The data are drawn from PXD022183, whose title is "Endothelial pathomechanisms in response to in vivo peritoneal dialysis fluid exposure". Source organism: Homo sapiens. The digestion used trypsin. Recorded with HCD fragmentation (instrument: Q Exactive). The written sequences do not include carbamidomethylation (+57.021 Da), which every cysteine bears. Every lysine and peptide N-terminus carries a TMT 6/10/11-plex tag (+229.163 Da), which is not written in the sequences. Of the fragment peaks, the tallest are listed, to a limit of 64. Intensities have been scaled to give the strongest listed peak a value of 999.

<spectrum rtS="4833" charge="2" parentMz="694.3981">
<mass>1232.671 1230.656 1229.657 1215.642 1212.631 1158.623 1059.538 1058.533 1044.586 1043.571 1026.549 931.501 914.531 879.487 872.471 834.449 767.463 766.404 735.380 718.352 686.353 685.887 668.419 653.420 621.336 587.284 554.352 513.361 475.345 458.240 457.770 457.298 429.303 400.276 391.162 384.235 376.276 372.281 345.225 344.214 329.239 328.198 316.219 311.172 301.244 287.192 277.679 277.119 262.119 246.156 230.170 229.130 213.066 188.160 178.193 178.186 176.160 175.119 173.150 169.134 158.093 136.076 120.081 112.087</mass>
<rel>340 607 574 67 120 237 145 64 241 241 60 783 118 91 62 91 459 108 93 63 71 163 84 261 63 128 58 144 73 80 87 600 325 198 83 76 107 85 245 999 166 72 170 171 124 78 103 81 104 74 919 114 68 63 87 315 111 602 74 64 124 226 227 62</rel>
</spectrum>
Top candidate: NLPVNFEVAR, very high, 99%
Modifications: only the fixed ones
Calculated mass: 1386.7822 Da
Share of listed intensity explained: 63%
Backbone bonds with an ion: 9 of 9
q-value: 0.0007
Organism: Homo sapiens
Precursor neutral mass: 1386.782 Da
Order not fixed by the main ion series: none
Peaks accounted for: 112.087 (imm(R-NH3)), 120.081 (imm(F)), 158.093 (y1-NH3), 175.119 (y1), 229.130 (y2-NH3), 230.170 (intact tag), 246.156 (y2), 262.119 (internal-NF), 277.119 (internal-FE), 311.172 (y5^2+), 316.219 (a1), 328.198 (y3-NH3), 344.214 (b1), 345.225 (y3), 391.162 (internal-NFE), 429.303 (a2), 457.298 (b2), 458.240 (internal-PVNF), 554.352 (b3), 587.284 (internal-PVNFE), 621.336 (y5), 653.420 (b4), 685.887 (prec-NH3^2+), 686.353 (internal-PVNFEV), 718.352 (y6-NH3), 735.380 (y6), 767.463 (b5), 834.449 (y7), 914.531 (b6), 931.501 (y8), 1026.549 (b7-NH3), 1043.571 (b7), 1044.586 (y9)